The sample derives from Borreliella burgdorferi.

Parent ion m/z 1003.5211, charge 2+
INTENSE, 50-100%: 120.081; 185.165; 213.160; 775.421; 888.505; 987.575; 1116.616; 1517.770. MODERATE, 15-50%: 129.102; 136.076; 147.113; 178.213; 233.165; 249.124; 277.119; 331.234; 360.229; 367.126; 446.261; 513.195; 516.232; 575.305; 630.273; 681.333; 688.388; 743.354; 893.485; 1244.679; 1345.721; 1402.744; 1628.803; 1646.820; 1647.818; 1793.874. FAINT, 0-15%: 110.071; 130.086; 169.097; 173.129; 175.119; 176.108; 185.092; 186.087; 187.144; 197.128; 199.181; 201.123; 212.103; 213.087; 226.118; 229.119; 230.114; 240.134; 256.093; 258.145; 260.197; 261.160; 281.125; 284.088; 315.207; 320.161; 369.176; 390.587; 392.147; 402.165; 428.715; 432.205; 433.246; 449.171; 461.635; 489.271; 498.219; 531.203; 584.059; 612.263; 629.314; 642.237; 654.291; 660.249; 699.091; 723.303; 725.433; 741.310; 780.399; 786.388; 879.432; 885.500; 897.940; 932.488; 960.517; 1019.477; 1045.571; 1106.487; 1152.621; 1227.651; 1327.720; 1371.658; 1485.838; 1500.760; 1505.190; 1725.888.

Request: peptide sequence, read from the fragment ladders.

Precursor m/z 1003.5211 at 2+ works out to 2005.028 Da neutral mass.

Here is the y series, read from the C-terminus and starting from water plus a proton (19.018):
y1 147.113: +128.095 = K
y2 260.197: +113.084 = L/I
y3 331.234: +71.037 = A
y4 446.261: +115.027 = D
y5 575.305: +129.044 = E
y6 688.388: +113.083 = L/I
y7 775.421: +87.033 = S
y8 888.505: +113.084 = L/I
y9 987.575: +99.070 = V
y10 1116.616: +129.041 = E
y11 1244.679: +128.063 = Q
y12 1345.721: +101.042 = T
y13 1402.744: +57.023 = G
y14 1517.770: +115.026 = maybe D
y15 1646.820: +129.050 = E
y16 1793.874: +147.054 = F
Remaining mass between the last y ion and MH+: 212.16 = a gap that fits L/I + V (order open)

b fragments, read from the N-terminus, starting with one proton (1.007):
b2 213.160: +212.153 = a gap that fits L/I + V (order open)
b3 360.229: +147.069 = F
b4 489.271: +129.042 = E
b? 1019.477: +530.206 = an open gap

These steps get as far as <gap 212.153>FE<gap 115.026>GTQEVLSLEDALK, leaving the gaps open. Each L may be isoleucine.

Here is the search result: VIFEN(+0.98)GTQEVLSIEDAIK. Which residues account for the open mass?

VI weighs 212.152, for the gap of 212.153.
N(+0.98) weighs 115.027, for the gap of 115.026.
Whole peptide: calculated 2005.026 Da, measured 2005.028.

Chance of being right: 0.99
Peak assignments:
ion	m/z
imm. F	120.081
y1-H2O	129.102
y1-NH3	130.086
y1	147.113
internal LS-CO	173.129
a2	185.165
internal LS	201.123
internal TQ-H2O	212.103
b2	213.160
internal EV	229.119
internal TQ	230.114
internal IF-CO	233.165
internal FE-CO	249.124
y2	260.197
internal IF	261.160
internal FE	277.119
y3	331.234
b3	360.229
internal FEN(+0.98)	392.147
internal N(+0.98)GTQ	402.165
y4	446.261
internal FEN(+0.98)G	449.171
b4	489.271
y5	575.305
y6	688.388
y7	775.421
y8	888.505
y9	987.575
b9	1019.477
y10	1116.616
y11-NH3	1227.651
y11	1244.679
y12-H2O	1327.720
y12	1345.721
y13	1402.744
y14	1517.770
y15-H2O	1628.803
y15	1646.820
y15+i	1647.818
y16	1793.874